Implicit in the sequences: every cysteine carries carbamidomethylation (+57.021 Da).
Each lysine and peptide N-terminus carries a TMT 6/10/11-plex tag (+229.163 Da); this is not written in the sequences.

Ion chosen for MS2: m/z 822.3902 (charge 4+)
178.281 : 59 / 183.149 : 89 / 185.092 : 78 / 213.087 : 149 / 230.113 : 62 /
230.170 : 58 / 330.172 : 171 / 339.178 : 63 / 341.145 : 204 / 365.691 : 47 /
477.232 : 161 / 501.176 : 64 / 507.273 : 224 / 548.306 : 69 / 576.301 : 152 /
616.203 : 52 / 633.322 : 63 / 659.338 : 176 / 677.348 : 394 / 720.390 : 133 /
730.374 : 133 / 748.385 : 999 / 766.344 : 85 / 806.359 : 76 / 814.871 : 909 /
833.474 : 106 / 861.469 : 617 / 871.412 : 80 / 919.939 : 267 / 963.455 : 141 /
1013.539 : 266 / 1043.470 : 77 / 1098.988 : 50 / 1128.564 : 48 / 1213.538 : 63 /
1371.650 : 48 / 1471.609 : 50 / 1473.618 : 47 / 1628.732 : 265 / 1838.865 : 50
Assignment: SCVTAIPDQCSPLPCNEDGYKTCR
How sure: 99%
Molecular formula: C130[13C]8H222N36[15N]2O46S4
Error: +0.7 ppm
Intensity explained: 90%
Bonds covered: 14 of 23
Observed mass: 3285.532 Da
Order taken from the database: S1-C2, P7-Q9, N16-E17, G19-R24
Fragment annotation:
178.281 : 59 n/a / 183.149 : 89 n/a / 185.092 : 78 internal-SP / 213.087 : 149 internal-PD / 230.113 : 62 n/a /
230.170 : 58 whole tag / 330.172 : 171 n/a / 339.178 : 63 n/a / 341.145 : 204 internal-PDQ / 365.691 : 47 n/a /
477.232 : 161 b2 / 501.176 : 64 internal-PDQC / 507.273 : 224 y6++ / 548.306 : 69 a3 / 576.301 : 152 b3 /
616.203 : 52 internal-PCNED / 633.322 : 63 n/a / 659.338 : 176 b4-H2O / 677.348 : 394 b4 / 720.390 : 133 a5 /
730.374 : 133 b5-H2O / 748.385 : 999 b5 / 766.344 : 85 y10++ / 806.359 : 76 y11-NH3++ / 814.871 : 909 y11++ /
833.474 : 106 a6 / 861.469 : 617 b6 / 871.412 : 80 y12++ / 919.939 : 267 y13++ / 963.455 : 141 y14++ /
1013.539 : 266 y6 / 1043.470 : 77 y15++ / 1098.988 : 50 y16-NH3++ / 1128.564 : 48 y7 / 1213.538 : 63 y18++ /
1371.650 : 48 y9 / 1471.609 : 50 n/a / 1473.618 : 47 n/a / 1628.732 : 265 y11 / 1838.865 : 50 y13

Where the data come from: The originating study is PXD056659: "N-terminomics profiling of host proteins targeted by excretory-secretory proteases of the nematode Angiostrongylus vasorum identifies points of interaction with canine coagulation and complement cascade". Species listed for the study: Canis lupus familiaris and Angiostrongylus vasorum. The study asks which canine blood proteins are cleaved by excretory/secretory proteins (ESP, containing proteases) of the nematode Angiostrongylus vasorum. Plasma and serum from 5 healthy dogs were incubated with ESP or PBS. N-terminal peptides were enriched by TAILS with TMT10plex labelling, so each run holds all 10 samples of one material, injected in technical triplicate. Sample conditions: material: plasma (citrate); health: healthy; tmt channels: Angiostrongylus vasorum ESP-treated and PBS control, 5 dogs each; extract: post-polymer N-terminal peptides (TAILS). The digesting enzyme was trypsin. Fragmentation: HCD; instrument: Orbitrap Fusion Lumos.